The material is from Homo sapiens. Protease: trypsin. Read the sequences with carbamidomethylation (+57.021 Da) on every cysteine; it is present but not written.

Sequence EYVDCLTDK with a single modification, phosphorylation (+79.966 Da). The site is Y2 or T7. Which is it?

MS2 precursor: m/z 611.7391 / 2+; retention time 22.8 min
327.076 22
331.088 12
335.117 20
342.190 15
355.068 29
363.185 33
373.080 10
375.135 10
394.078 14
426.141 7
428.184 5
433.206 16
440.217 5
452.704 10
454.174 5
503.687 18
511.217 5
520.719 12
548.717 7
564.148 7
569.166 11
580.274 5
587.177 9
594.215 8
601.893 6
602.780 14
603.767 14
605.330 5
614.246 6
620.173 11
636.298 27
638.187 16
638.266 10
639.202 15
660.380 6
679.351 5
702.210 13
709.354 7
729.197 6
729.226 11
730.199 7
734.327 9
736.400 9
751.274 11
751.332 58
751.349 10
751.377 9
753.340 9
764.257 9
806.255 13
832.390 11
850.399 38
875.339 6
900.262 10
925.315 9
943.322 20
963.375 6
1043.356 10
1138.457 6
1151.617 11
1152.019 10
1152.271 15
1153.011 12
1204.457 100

Fits Y2, not T7: y3 at 363.185, y6 at 751.332 and y7 at 850.399. The modification is on Y2: EY[+79.9663]VDCLTDK.

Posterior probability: 99%
Matched peaks: {"355.068": "b2-18", "363.185": "y3", "373.080": "b2", "375.135": "int(VDC)", "569.166": "b4-18", "587.177": "b4", "636.298": "y5", "729.197": "b5-18", "751.332": "y6", "832.390": "y7-18", "850.399": "y7", "943.322": "b7-18"}